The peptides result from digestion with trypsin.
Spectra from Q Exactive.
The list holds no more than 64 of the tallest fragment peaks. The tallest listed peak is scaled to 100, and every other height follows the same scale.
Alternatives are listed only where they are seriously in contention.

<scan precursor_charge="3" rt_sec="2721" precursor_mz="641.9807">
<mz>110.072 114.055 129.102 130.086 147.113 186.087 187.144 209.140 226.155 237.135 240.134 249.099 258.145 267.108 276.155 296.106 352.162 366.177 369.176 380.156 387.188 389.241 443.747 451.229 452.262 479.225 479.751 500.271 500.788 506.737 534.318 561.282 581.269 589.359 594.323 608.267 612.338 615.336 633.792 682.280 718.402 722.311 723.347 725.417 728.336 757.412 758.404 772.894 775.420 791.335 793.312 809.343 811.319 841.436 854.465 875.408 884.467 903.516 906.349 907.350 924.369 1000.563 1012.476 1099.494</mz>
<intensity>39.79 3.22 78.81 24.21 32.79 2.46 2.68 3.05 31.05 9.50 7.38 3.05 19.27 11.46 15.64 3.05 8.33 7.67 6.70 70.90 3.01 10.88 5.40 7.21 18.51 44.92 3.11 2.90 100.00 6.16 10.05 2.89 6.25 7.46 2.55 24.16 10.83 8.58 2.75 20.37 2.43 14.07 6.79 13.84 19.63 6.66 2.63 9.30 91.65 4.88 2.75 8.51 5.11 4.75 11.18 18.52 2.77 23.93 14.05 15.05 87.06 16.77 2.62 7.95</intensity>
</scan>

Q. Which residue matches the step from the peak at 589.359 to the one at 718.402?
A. The two peaks differ by 129.043; this matches glutamate (E), residue mass 129.043.

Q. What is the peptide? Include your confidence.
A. [Acetyl]-AEHVENSDPKGESLLEK
Match confidence: near certain
Other candidates: nothing close

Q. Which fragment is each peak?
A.
110.072	imm. H
114.055	b1
129.102	y1-18
130.086	y1-17
147.113	y1
209.140	internal HV-28
226.155	internal PK
237.135	internal HV
249.099	internal EH-18
258.145	y2-18
267.108	internal EH
276.155	y2
352.162	a3
366.177	internal EHV
380.156	b3
387.188	internal GESL
389.241	y3
443.747	y8-17(2+)
451.229	a4
452.262	y8(2+)
479.225	b4
500.788	y9(2+)
561.282	y15(3+)
589.359	y5
608.267	b5
612.338	internal PKGESL
718.402	y6
722.311	b6
757.412	y7-18
772.894	y14(2+)
775.420	y7
791.335	b7-18
809.343	b7
903.516	y8
907.350	b8-17
924.369	b8
1000.563	y9
Looks chimeric with: GQSHFFGYEGR, charge 2, m/z 642.79; its peaks: b2 186.087, y5 581.269, y6 728.336, y7 875.408, y9 1099.494